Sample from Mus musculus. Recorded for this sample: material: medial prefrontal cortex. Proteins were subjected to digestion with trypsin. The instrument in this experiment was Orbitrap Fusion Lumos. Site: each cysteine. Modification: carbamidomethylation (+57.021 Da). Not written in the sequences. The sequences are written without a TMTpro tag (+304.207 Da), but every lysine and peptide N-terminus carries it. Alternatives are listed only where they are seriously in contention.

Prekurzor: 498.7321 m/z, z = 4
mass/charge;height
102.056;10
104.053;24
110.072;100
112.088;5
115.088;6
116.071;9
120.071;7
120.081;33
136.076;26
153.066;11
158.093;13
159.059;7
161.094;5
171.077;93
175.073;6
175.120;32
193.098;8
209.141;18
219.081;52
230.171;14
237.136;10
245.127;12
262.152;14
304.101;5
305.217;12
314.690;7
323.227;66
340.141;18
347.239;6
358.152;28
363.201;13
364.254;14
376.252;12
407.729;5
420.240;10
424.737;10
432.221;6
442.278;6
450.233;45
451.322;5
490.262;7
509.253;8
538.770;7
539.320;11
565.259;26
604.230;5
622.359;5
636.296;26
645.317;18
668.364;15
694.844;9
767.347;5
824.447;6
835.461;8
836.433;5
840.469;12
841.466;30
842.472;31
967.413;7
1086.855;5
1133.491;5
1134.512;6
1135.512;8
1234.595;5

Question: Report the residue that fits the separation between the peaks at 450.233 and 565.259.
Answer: The distance between the peaks is 115.026, which fits the residue mass of aspartate (D), 115.027.

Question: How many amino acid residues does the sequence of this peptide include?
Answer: A total of 15 residues.

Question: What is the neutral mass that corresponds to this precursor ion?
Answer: 1990.899 Da, obtained as 4 × (m/z − 1.00728).

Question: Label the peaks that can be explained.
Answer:
Imm-M: 104.053
Imm-H: 110.072
Imm-R-NH3: 112.088
Imm-Y: 136.076
y1-NH3: 158.093
y1: 175.120
y2-NH3: 245.127
y2: 262.152
tag ion: 305.217
internal-GYH: 358.152
y3: 363.201
b1: 420.240
y4-H2O: 432.221
y4: 450.233
b7-H2O^2: 538.770
y5: 565.259
y6: 636.296
y7: 767.347
y9-H2O: 967.413

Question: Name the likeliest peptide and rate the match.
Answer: DMGYHVSMMADSTSR 99%

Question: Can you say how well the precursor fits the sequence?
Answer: The computed m/z is 498.7291; the error is therefore +6.1 ppm.

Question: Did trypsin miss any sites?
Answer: Missed sites: 0.

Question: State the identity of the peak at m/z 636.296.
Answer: m/z 636.296: y6, the last 6 residues (ADSTSR), charge 1+.